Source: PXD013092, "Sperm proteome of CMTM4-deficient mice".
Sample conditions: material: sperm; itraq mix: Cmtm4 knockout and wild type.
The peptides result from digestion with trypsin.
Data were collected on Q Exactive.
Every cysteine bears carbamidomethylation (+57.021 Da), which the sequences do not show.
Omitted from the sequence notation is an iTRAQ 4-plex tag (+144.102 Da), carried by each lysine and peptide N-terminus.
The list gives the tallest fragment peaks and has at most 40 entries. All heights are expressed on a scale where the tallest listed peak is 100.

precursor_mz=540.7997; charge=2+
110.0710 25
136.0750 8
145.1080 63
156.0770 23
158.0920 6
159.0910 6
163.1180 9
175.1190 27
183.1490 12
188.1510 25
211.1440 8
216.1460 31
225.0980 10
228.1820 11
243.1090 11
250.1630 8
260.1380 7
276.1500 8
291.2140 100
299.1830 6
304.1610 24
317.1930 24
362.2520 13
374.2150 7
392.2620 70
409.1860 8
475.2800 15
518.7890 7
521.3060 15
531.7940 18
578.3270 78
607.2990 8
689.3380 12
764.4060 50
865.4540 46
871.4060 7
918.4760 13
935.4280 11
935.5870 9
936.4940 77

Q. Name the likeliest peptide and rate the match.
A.
1. ATWGETK (prob. 0.99)

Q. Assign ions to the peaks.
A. cleaved tag at 145.1080; imm. W at 159.0910; a1 at 188.1510; b1 at 216.1460; y1 at 291.2140; b2-H2O at 299.1830; b2 at 317.1930; y2 at 392.2620; a3 at 475.2800; y3 at 521.3060; prec-H2O(2+) at 531.7940; y4 at 578.3270; b5 at 689.3380; y5 at 764.4060; y6 at 865.4540